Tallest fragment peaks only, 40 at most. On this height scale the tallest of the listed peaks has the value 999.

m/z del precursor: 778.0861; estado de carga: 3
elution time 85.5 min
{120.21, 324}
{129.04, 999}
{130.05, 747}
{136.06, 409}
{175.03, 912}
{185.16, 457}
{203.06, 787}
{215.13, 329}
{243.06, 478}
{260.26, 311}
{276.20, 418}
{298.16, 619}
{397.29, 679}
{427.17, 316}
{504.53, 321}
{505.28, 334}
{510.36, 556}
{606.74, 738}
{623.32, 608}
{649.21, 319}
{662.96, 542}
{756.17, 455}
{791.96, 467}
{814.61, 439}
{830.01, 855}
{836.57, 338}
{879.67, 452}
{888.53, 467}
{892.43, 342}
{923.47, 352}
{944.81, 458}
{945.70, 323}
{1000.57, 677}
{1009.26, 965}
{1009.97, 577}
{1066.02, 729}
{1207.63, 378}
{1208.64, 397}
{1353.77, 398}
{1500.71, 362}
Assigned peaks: y2 +LK (260.26), y3 +H (397.29), y4 +L (510.36), y5 +L (623.32), y7 +NV (836.57), y13(2+) (814.61), y15(2+) +LF (944.81), y16(2+) +E (1009.26), y17(2+) +I (1066.02), b2 +TT (203.06), y1-H2O (129.04), b3-H2O (298.16), b4-H2O (427.17), a2 (175.03), F immonium (120.21)
Proposed peptides: {"TTIELFKFEEEENVLLHLK": "99%"}
Molecular formula: C108H170N24O33
Calculated mass: 2331.2362 Da
Precursor mass error: +0.1 ppm
Order taken from the database: L5-F6, K7-E12, N13-V14, L18-K19

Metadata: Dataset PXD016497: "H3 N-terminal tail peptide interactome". Taxonomy: Xenopus laevis. The sample: material: egg extract; extract: biotinylated H3.3 N-terminal tail peptide pull-down, streptavidin beads. Digestion: trypsin. Precursors were fragmented using HCD; instrument: Orbitrap Fusion. Fragments were measured at unit resolution, so match them within 0.5 m/z.